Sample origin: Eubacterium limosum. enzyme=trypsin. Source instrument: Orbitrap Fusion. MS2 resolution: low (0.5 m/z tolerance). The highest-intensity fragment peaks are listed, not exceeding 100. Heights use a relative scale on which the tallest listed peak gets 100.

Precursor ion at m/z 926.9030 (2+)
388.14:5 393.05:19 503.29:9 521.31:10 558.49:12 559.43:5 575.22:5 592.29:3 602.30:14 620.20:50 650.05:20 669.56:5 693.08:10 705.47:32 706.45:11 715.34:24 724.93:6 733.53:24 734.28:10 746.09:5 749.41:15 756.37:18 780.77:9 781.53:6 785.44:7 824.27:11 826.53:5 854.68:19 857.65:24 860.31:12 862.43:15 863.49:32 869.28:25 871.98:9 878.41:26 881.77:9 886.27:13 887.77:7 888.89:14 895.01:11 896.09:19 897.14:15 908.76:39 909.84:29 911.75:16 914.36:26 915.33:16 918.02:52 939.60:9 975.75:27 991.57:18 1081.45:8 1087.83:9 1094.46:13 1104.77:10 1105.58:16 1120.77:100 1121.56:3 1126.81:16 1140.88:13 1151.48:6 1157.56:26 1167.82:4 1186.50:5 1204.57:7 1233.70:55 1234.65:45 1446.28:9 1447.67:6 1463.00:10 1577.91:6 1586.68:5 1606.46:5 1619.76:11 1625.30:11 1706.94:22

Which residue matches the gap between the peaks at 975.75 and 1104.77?
The observed gap, 129.02, agrees with the residue mass of glutamate (E), 129.04.

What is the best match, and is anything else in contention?
M[Oxidation]EDEVIEIEVEDDGSK - 99%

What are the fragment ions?
1120.77: y10, 1233.70: y11, 918.02: precursor-H2O^2, 620.20: b5, 1234.65: y11 M+1, 705.47: a6, 975.75: b8, 878.41: y8, 733.53: b6, 715.34: b6-H2O, 1706.94: b15, 991.57: y9, 862.43: b7, 749.41: y7, 602.30: b5-H2O, 1619.76: b14, 521.31: y5 or b4, 1104.77: b9, 503.29: b4-H2O or y5-H2O, 1447.67: b12, 388.14: y4-H2O, 592.29: a5

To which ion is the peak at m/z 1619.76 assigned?
It is b14 at m/z 1619.76: the first 14 residues (MEDEVIEIEVEDDG), charge 1+.

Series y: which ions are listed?
y7, y8, y9, y10 and y11.